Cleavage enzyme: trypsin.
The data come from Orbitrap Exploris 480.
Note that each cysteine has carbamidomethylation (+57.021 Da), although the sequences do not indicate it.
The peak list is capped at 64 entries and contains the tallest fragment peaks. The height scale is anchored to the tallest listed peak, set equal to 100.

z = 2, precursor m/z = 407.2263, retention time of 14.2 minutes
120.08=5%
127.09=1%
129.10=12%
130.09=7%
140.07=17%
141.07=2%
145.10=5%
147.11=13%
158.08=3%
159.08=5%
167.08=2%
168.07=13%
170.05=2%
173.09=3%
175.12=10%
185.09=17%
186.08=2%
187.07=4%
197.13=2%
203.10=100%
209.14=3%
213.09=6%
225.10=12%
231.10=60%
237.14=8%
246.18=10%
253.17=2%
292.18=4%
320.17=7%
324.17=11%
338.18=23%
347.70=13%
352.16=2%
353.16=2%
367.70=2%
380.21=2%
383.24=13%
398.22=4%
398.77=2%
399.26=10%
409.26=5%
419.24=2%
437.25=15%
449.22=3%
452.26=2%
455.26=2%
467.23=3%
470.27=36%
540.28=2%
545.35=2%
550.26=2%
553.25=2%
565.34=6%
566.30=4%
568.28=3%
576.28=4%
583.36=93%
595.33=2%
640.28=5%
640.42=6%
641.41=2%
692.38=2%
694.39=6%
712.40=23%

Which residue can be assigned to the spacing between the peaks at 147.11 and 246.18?
For a gap of 99.07, the match is valine (V), with residue mass 99.07.

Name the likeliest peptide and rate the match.
TEISHVK (very strong, 99%)

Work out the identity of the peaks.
{"129.10": "y1-H2O", "130.09": "y1-NH3", "147.11": "y1", "203.10": "a2", "209.14": "internal HV-CO", "213.09": "b2-H2O", "225.10": "internal SH", "231.10": "b2", "237.14": "internal HV", "246.18": "y2", "292.18": "y5 2+", "320.17": "internal ISH-H2O", "324.17": "internal SHV", "338.18": "internal ISH", "347.70": "y6-H2O 2+", "383.24": "y3", "398.22": "p-H2O 2+", "437.25": "internal ISHV", "452.26": "y4-H2O", "467.23": "internal EISH", "470.27": "y4", "540.28": "a5", "550.26": "b5-H2O", "565.34": "y5-H2O", "568.28": "b5", "583.36": "y5", "694.39": "y6-H2O", "712.40": "y6"}

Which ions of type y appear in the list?
y1, y2, y3, y4, y5 and y6.